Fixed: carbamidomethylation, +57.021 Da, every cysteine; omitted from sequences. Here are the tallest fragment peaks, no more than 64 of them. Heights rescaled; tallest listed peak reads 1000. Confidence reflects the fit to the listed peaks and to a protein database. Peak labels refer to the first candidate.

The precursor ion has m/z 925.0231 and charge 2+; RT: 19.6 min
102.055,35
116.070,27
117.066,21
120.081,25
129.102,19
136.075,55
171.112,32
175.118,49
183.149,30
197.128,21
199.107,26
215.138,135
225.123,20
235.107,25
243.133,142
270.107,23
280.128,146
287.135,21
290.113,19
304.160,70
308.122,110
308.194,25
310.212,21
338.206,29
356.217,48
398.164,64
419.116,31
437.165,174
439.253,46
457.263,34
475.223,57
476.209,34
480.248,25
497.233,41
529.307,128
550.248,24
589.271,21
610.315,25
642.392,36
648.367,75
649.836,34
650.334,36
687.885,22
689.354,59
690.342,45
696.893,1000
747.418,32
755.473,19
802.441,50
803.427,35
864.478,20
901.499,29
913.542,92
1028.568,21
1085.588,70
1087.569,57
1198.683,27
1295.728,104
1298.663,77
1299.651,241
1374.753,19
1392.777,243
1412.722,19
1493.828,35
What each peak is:
mz,ion
175.118,y1 +R
529.307,y5
642.392,y6 +L
755.473,y7 +I
913.542,y9 +GT
1028.568,y10 +D
1085.588,y11 +G
1198.683,y12 +L
1295.728,y13 +P
648.367,y13++
1392.777,y14 +P
696.893,y14++
1493.828,y15 +T
747.418,y15++
243.133,b2 +EL
356.217,b3 +I
457.263,b4 +T
687.885,y14-H2O++
225.123,b2-H2O
338.206,b3-H2O
439.253,b4-H2O
102.055,a1
215.138,a2
171.112,internal LG
199.107,internal TP
308.194,internal PPL
Sequence: ELITPPLGDGTILPGVTR
Posterior probability: 99%
Other candidates: none
Formula: C83H141N21O26
Theoretical neutral mass: 1848.0357 Da
Precursor mass error: -2.2 ppm
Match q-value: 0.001
Source protein: Branched-chain-amino-acid aminotransferase (bcaA, Q54N47)
Residues: 264-281
Taxon: Dictyostelium discoideum
Observed mass: 1848.032 Da
Order not shown by the fragments: E1-L2, G10-T11, P14-T17

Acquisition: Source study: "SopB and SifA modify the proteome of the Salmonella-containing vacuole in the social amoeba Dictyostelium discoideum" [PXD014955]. The study's record names Dictyostelium discoideum and Salmonella enterica subsp. enterica serovar Typhimurium str. 14028S. Cleavage enzyme: trypsin. Acquisition: HCD on Q Exactive.